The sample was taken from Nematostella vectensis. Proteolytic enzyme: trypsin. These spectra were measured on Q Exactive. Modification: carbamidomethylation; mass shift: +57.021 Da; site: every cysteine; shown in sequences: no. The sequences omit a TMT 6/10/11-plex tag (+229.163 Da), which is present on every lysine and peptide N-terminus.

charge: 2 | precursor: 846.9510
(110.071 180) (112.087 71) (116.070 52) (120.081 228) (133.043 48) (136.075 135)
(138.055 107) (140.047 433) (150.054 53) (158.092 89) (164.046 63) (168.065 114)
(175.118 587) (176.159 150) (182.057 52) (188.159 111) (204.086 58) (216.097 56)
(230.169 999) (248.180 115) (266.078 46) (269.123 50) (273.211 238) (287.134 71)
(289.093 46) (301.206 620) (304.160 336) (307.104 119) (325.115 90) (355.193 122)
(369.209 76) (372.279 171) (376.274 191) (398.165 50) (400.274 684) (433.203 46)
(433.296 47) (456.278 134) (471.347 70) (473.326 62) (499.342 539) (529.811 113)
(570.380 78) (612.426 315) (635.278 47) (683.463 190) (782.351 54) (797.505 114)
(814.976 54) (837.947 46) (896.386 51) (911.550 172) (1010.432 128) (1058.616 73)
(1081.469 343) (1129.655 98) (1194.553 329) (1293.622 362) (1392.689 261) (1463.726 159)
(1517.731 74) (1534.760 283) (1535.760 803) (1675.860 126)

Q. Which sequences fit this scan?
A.
1. AVVIANNFAMEER, 99%

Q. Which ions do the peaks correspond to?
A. immonium R-NH3 (112.087) | immonium F (120.081) | y1-NH3 (158.092) | y1 (175.118) | intact tag (230.169) | a1 (273.211) | y2-NH3 (287.134) | b1 (301.206) | y2 (304.160) | a2 (372.279) | b2 (400.274) | y3 (433.203) | a3 (471.347) | b3 (499.342) | b4 (612.426) | y5 (635.278) | b5 (683.463) | y6 (782.351) | b6 (797.505) | p-H2O²⁺ (837.947) | y7 (896.386) | b7 (911.550) | y8 (1010.432) | b8 (1058.616) | y9 (1081.469) | b9 (1129.655) | y10 (1194.553) | y11 (1293.622) | y12 (1392.689)

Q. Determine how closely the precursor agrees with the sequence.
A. The theoretical value, m/z 846.9507, yields a relative error of +0.4 ppm.

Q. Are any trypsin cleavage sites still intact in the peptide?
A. Missed sites: 0.

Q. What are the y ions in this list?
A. y1, y2, y3, y5, y6, y7, y8, y9, y10, y11 and y12.